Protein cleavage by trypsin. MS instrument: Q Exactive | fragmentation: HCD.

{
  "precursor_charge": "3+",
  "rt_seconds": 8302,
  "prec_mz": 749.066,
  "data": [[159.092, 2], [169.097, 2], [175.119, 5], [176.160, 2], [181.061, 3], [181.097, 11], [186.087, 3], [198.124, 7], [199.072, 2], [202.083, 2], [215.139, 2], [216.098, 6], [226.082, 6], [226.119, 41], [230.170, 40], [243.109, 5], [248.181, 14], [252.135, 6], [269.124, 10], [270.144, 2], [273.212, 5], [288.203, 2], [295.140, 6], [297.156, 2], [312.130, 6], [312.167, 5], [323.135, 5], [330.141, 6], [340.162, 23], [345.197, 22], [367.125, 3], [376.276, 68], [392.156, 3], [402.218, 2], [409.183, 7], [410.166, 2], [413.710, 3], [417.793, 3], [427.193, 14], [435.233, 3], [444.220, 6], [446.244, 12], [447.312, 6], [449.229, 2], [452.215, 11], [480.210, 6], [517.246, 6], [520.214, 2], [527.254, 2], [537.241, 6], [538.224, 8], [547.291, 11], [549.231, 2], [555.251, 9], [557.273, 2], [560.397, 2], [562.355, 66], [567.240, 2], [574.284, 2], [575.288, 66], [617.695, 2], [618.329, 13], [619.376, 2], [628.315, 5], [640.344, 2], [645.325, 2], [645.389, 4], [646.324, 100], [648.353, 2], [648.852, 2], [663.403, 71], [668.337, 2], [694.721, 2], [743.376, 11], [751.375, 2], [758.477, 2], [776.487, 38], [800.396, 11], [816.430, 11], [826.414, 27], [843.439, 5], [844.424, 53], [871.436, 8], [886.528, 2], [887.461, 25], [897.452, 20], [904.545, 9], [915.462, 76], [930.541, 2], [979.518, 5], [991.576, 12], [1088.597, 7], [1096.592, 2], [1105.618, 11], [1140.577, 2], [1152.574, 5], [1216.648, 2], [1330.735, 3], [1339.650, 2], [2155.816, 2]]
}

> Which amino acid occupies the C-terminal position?
Lysine, written K.

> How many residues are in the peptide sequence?
Its length is 16 residues.

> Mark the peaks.
y1: 376.276
y2: 562.355
y3: 663.403
y4: 776.487
y5: 904.545
y6: 991.576
y7: 1105.618
y9: 1330.735
b1: 345.197
b2: 446.244
b3: 575.288
b4: 646.324
b5: 743.376
b6: 844.424
b7: 915.462
b9: 1140.577
y3-H2O: 645.389
y4-H2O: 758.477
y5-H2O: 886.528
y7-NH3: 1088.597
y8-NH3: 1216.648
b3-H2O: 557.273
b4-H2O: 628.315
b6-H2O: 826.414
b7-H2O: 897.452
a3: 547.291
a4: 618.329
a6: 816.430
a7: 887.461
int. AP: 169.097
int. PQ-CO: 198.124
int. NS: 202.083
int. LT: 215.139
int. SQ: 216.098
int. PQ: 226.119
int. QN: 243.109
int. APT-H2O: 252.135
int. APT: 270.144
int. APQ: 297.156
int. QNS-H2O: 312.130
int. QNS: 330.141
int. PQN: 340.162
int. PQNS: 427.193
int. PQNSQ: 555.251
int. PQNSQL: 668.337
Imm-W: 159.092
intact tag: 230.170

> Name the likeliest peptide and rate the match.
[TMT6plex]-DTEAPTAPQNSQLTWK[TMT6plex], 0.99

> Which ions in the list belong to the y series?
y1, y2, y3, y4, y5, y6, y7 and y9.